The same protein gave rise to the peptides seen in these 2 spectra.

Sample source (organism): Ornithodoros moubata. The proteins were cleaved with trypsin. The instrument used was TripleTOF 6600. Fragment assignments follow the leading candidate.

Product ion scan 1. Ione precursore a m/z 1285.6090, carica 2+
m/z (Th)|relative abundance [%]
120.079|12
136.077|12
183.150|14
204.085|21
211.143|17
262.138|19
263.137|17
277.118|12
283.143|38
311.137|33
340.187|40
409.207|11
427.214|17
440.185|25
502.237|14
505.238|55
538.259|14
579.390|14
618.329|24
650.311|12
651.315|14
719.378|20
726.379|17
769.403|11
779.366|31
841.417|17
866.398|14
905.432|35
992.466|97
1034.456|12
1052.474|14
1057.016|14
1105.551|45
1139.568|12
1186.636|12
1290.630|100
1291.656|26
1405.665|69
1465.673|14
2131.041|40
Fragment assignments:
mz,ion
262.138,y2
505.238,y4
618.329,y5
719.378,y6
905.432,y8
992.466,y9
1105.551,y10
1290.630,y12
1405.665,y13
2131.041,y19
311.137,b2
440.185,b3
650.311,b5
779.366,b6
866.398,b7
1052.474,b8
1465.673,b12
1057.016,y19-H2O^2+
1034.456,b8-H2O
283.143,a2
183.150,PL-CO internal
211.143,PL internal
277.118,FE internal
340.187,EPL internal
726.379,PLESWL internal
120.079,imm. F
136.077,imm. Y
Interpretation: YFEPLESWLDGQISGETIGWDK
Match probability: 99%

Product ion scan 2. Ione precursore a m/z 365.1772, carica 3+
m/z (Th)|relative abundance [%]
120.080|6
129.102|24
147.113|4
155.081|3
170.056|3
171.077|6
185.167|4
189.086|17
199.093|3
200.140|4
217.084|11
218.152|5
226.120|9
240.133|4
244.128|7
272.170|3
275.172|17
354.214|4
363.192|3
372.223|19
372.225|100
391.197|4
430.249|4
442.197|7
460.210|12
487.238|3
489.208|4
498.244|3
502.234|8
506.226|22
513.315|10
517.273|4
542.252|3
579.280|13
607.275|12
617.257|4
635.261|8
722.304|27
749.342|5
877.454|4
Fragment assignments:
mz,ion
147.113,y1
218.152,y2
275.172,y3
372.225,y4
244.128,y5^2+
749.342,y7
877.454,y8
217.084,b2
460.210,b4
607.275,b5
722.304,b6
129.102,y1-H2O
200.140,y2-H2O
354.214,y4-H2O
442.197,b4-H2O
189.086,a2
579.280,a5
155.081,PG internal
226.120,PGA internal
391.197,KDF internal
506.226,KDFD internal
120.080,imm. F
Interpretation: SEKDFDPGAK
Match probability: 99%

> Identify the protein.
Angiotensin-converting enzyme (A0A1Z5L0U6).

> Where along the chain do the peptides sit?
SEKDFDPGAK (499-508), YFEPLESWLDGQISGETIGWDK (595-616).

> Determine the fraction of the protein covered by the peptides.
32 of the 653 residues, or 5%.